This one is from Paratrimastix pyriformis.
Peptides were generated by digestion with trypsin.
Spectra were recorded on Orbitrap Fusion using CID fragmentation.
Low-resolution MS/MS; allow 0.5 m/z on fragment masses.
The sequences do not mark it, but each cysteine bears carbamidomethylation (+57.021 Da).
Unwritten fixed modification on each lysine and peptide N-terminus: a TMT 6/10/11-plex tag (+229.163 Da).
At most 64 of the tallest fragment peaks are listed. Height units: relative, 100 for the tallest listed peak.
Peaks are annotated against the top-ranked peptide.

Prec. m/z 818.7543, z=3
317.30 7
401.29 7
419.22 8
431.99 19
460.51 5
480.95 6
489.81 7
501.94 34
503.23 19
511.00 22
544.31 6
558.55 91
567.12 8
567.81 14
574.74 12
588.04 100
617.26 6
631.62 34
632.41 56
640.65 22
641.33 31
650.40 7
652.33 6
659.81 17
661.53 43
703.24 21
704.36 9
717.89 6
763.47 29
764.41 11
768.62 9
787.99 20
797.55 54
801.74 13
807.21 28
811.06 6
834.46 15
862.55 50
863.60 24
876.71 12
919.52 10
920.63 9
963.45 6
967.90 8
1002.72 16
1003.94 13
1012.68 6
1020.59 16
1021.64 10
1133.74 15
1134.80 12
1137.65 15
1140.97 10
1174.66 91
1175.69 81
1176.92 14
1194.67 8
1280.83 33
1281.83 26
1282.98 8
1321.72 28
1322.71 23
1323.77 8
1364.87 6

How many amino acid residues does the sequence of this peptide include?
Its length is 21 residues.

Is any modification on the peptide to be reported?
Yes, specifically oxidation on M10.

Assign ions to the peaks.
y3 317.30, y4 or b6 2+ 431.99, y5 503.23, b8 2+ 511.00, y11 2+ 588.04, b10 2+ 641.33, b4 650.40, y12-H2O 2+ 652.33, y12 2+ 661.53, y7 703.24, y7 13C 704.36, y13 2+ 717.89, b5 763.47, b5 13C 764.41, y14 2+ 768.62, y15-H2O 2+ 787.99, b13 2+ 811.06, y8 834.46, b6 862.55, b6 13C 863.60, b14 2+ 876.71, b7 919.52, y9 963.45, b8 1020.59, b8 13C 1021.64, b9 1133.74, b9 13C 1134.80, b20 2+ 1140.97, y11 1174.66, y11 13C 1175.69, b10 1280.83, b10 13C 1281.83, y12 1321.72, y12 13C 1322.71

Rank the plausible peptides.
VYTGLVGTLM[Oxidation]PNEMSIADAAR - very high

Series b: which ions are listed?
b4, b5, b6, b7, b8, b9, b10, b13, b14 and b20.

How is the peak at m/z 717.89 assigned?
The peak at m/z 717.89 comes from y13 2+, that is, the last 13 residues (LMPNEMSIADAAR), charge 2+.